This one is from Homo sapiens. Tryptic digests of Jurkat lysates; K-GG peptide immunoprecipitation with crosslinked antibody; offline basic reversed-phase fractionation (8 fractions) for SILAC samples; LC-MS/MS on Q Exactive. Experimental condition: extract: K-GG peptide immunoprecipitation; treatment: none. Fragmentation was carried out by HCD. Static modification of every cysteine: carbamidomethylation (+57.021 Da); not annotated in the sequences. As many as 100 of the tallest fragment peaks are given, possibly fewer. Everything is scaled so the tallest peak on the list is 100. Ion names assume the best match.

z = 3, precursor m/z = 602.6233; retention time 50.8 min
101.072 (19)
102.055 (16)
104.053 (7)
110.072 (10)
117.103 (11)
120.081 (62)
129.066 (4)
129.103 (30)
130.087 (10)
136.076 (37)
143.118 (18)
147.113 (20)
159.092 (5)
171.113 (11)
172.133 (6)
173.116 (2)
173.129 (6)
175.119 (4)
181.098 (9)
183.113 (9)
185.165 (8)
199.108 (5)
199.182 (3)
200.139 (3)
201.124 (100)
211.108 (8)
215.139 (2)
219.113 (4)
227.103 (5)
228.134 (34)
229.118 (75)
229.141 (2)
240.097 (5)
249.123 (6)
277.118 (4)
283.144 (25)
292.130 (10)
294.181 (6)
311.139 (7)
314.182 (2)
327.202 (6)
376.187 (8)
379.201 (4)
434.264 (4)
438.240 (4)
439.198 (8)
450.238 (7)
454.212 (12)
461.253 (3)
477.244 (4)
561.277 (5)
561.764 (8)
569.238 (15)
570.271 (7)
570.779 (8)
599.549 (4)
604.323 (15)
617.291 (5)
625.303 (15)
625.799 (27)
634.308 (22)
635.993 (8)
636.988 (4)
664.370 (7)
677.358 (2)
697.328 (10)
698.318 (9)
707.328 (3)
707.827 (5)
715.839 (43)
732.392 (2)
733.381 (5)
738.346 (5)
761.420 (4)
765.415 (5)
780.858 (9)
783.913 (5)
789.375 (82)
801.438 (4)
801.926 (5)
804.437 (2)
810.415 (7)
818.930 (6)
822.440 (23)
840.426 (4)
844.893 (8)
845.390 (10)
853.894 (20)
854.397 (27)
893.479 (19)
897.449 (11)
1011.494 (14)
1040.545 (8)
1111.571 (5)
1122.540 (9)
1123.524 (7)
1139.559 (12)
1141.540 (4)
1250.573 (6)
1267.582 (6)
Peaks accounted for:
* 101.07 = immonium Q
* 102.06 = immonium E
* 120.08 = immonium F
* 129.10 = y1-H2O
* 130.09 = y1-NH3
* 136.08 = immonium Y
* 147.11 = y1
* 201.12 = a2
* 211.11 = b2-H2O
* 229.12 = b2
* 249.12 = int(EF-CO)
* 277.12 = int(EF)
* 283.14 = int(FY-CO)
* 292.13 = int(YQ)
* 294.18 = y2
* 311.14 = int(FY)
* 376.19 = b3
* 439.20 = int(FYQ)
* 454.21 = y3
* 561.28 = y9-H2O 2+
* 561.76 = y9-NH3 2+
* 569.24 = y4
* 625.30 = y10-H2O 2+
* 625.80 = y10-NH3 2+
* 634.31 = y10 2+
* 697.33 = y5
* 707.33 = y11-NH3 2+
* 715.84 = y11 2+
* 780.86 = y12-NH3 2+
* 789.38 = y12 2+
* 810.42 = y6
* 844.89 = y13-H2O 2+
* 845.39 = y13-NH3 2+
* 853.89 = y13 2+
* 854.40 = y13 2+ isotope
* 897.45 = y7
* 1011.49 = y8
* 1139.56 = y9
* 1250.57 = y10-NH3
Interpretation: VEFYQQNSLKDCFK (confident)
Modified residues: only the fixed ones
Calculated mass: 1804.8454 Da
Mass error: +1.5 ppm
Cleavages seen: 13 of 13
From protein: Proto-oncogene vav (VAV1, P15498)
Taxon: Homo sapiens
Observed mass: 1804.848 Da